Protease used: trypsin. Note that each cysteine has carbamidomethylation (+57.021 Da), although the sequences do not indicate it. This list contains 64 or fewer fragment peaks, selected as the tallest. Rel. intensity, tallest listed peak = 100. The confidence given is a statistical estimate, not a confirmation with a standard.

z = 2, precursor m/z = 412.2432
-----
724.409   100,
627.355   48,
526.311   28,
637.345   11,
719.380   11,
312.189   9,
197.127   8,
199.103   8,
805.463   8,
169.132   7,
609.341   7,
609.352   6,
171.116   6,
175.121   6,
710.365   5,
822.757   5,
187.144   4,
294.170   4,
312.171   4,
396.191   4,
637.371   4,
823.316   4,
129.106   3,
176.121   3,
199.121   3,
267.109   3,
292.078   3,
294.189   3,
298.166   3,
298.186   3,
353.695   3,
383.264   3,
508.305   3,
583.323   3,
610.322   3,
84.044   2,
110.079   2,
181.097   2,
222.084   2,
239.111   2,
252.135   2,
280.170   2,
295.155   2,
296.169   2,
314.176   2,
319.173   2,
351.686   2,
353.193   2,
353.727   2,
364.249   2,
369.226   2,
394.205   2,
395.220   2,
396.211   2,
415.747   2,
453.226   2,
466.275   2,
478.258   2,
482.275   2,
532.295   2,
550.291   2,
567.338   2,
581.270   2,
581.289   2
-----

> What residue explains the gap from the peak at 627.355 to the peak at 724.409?
Gap of 97.054 observed, consistent with residue mass 97.053 for proline (P).

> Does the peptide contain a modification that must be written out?
The answer is no.

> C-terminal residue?
That is arginine (R).

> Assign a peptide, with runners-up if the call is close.
VPTITHR - very strong, 98%

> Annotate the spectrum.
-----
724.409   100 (y6),
627.355   48 (y5),
526.311   28 (y4),
637.345   11 (?),
719.380   11 (?),
312.189   9 (PTI internal),
197.127   8 (b2),
199.103   8 (PT internal),
805.463   8 (?),
169.132   7 (a2),
609.341   7 (?),
609.352   6 (y5-H2O),
171.116   6 (PT-CO internal),
175.121   6 (y1),
710.365   5 (?),
822.757   5 (?),
187.144   4 (?),
294.170   4 (y2-H2O),
312.171   4 (y2),
396.191   4 (y3-NH3),
637.371   4 (?),
823.316   4 (?),
129.106   3 (?),
176.121   3 (?),
199.121   3 (?),
267.109   3 (?),
292.078   3 (?),
294.189   3 (?),
298.166   3 (?),
298.186   3 (b3),
353.695   3 (y6-H2O 2+),
383.264   3 (?),
508.305   3 (y4-H2O),
583.323   3 (?),
610.322   3 (y5-NH3),
84.044   2 (?),
110.079   2 (?),
181.097   2 (PT-H2O internal),
222.084   2 (?),
239.111   2 (TH internal),
252.135   2 (?),
280.170   2 (b3-H2O),
295.155   2 (y2-NH3),
296.169   2 (?),
314.176   2 (y5 2+),
319.173   2 (?),
351.686   2 (?),
353.193   2 (?),
353.727   2 (?),
364.249   2 (?),
369.226   2 (?),
394.205   2 (?),
395.220   2 (y3-H2O),
396.211   2 (?),
415.747   2 (?),
453.226   2 (?),
466.275   2 (?),
478.258   2 (?),
482.275   2 (?),
532.295   2 (?),
550.291   2 (PTITH internal),
567.338   2 (?),
581.270   2 (?),
581.289   2 (?)
-----